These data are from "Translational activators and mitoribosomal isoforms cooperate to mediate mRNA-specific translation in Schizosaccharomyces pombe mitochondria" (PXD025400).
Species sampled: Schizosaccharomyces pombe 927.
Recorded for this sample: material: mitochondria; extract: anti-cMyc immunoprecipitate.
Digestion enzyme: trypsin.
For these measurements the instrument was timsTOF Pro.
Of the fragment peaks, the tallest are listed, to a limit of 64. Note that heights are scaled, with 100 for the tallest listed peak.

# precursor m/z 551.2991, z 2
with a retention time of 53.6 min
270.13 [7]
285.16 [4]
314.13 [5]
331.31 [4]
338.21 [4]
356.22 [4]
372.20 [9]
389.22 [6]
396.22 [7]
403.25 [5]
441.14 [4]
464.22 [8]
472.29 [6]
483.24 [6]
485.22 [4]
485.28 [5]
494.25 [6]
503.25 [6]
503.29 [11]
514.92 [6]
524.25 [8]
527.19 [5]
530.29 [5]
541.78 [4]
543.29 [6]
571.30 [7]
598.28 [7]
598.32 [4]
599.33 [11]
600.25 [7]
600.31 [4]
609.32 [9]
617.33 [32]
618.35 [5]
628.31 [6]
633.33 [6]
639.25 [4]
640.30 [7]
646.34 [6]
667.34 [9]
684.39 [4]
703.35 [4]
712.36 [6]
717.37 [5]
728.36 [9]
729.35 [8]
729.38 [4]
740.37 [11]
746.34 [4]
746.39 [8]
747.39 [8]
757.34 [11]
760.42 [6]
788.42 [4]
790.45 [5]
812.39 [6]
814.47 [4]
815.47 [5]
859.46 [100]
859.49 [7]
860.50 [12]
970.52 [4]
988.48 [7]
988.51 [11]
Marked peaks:
y4	503.29
y5	617.33
y6	746.39
y7	859.46
y8	988.51
b3	356.22
y3-18	372.20
y4-18	485.28
y5-18	599.33
y5-17	600.31
y6-18	728.36
y6-17	729.35
b3-18	338.21
Match: IELENLQSR
Confidence in the match: high
Mass error: +1.0 ppm
Matched intensity: 41%
Cleavages seen: 5 of 8
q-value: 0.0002
Source protein: Tip elongation aberrant protein 3 (tea3, O14248)
Location: 821-829
Organism: Schizosaccharomyces pombe
Order not shown by the fragments: L6-R9